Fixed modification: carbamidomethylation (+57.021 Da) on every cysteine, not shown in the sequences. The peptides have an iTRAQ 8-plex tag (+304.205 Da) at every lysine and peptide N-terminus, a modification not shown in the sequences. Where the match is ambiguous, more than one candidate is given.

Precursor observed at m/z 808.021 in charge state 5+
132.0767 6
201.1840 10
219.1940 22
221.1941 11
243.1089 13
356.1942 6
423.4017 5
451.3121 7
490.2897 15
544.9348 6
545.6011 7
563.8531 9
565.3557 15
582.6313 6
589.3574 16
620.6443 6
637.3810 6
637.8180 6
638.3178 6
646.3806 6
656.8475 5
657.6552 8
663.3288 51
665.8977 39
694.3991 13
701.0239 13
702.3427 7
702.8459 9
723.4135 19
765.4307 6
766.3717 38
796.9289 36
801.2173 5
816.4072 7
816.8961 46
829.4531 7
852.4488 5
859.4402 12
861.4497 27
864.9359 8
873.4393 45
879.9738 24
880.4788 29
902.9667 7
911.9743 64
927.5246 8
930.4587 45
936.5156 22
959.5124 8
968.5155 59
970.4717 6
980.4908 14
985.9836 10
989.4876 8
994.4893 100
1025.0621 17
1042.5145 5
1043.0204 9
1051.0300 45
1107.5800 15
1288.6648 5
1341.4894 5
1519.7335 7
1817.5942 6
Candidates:
- GAGVGGGNDEREQTLNQLLTEM[Oxidation]DGFKENK: 0.99
Formula: C149[13C]21H279N48[15N]3O59S; Monoisotopic mass: 4035.0736 Da; Matched intensity: 78%; Bonds covered: 22 of 28; Observed mass: 4035.069 Da
Matched peaks: 243.1089 = internal NQ; 356.1942 = internal LNQ; 451.3121 = y_1; 490.2897 = b_3; 563.8531 = y_4²⁺; 565.3557 = y_2; 589.3574 = b_4; 637.3810 = y_5²⁺; 637.8180 = b_11²⁺; 638.3178 = b_11²⁺+i; 646.3806 = b_5; 665.8977 = y_6²⁺; 694.3991 = y_3; 702.3427 = b_12²⁺; 702.8459 = b_12²⁺+i; 723.4135 = y_7²⁺; 766.3717 = b_13²⁺; 796.9289 = y_8²⁺; 816.8961 = b_14²⁺; 829.4531 = y_9-CH4SO²⁺; 852.4488 = y_9-H2O²⁺; 861.4497 = y_9²⁺; 864.9359 = b_15-NH3²⁺; 873.4393 = b_15²⁺; 879.9738 = y_10-CH4SO²⁺; 880.4788 = y_10-CH4SO²⁺+i; 902.9667 = y_10-H2O²⁺; 911.9743 = y_10²⁺; 930.4587 = b_16²⁺; 936.5156 = y_11-CH4SO²⁺; 959.5124 = y_11-H2O²⁺; 968.5155 = y_11²⁺; 985.9836 = b_17-NH3²⁺; 989.4876 = b_9; 994.4893 = b_17²⁺; 1025.0621 = y_12²⁺; 1042.5145 = b_18-NH3²⁺; 1043.0204 = b_18-NH3²⁺+i; 1051.0300 = b_18²⁺; 1107.5800 = b_19²⁺

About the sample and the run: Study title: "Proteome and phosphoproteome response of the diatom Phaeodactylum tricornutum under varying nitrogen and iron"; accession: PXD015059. The sample was taken from Phaeodactylum tricornutum. Recorded for this sample: material: cells; fraction: fraction 3. MS/MS acquired on LTQ Orbitrap Velos.